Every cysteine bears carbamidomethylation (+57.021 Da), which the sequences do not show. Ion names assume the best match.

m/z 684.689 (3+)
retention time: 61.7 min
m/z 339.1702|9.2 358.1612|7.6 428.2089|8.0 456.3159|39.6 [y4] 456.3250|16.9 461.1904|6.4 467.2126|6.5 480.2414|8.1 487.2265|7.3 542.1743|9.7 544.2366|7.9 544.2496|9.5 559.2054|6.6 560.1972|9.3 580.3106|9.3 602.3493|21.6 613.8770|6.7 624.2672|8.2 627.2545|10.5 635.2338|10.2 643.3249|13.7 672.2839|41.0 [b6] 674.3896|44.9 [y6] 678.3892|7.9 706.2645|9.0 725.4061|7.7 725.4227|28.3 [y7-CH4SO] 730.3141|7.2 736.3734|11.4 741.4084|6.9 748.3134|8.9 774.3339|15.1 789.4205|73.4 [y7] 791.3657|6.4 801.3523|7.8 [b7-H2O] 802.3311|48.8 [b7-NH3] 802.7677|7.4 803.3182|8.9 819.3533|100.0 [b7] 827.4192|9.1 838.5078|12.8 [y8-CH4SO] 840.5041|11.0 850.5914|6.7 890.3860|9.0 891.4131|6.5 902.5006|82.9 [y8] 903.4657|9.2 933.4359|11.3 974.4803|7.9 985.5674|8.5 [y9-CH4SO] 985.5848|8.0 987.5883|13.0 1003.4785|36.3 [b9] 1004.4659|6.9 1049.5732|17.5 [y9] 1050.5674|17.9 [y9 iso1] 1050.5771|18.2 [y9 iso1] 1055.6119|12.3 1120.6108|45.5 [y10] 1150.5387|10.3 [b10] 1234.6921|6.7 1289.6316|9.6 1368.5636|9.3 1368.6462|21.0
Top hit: IAEDENFIAFLDAM(+15.99)PLVK
Posterior probability: 90%
Modified residues: oxidation on M14
Molecular formula: C94H146N20O29S
Monoisotopic mass: 2051.0285 Da
Explained intensity: 59%
Bond coverage: 8 of 17
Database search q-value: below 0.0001

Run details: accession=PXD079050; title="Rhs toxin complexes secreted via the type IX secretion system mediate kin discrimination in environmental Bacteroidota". The sample was prepared from Chryseobacterium nematophagum. Digestion protease: trypsin. Note that the instrument was timsTOF HT.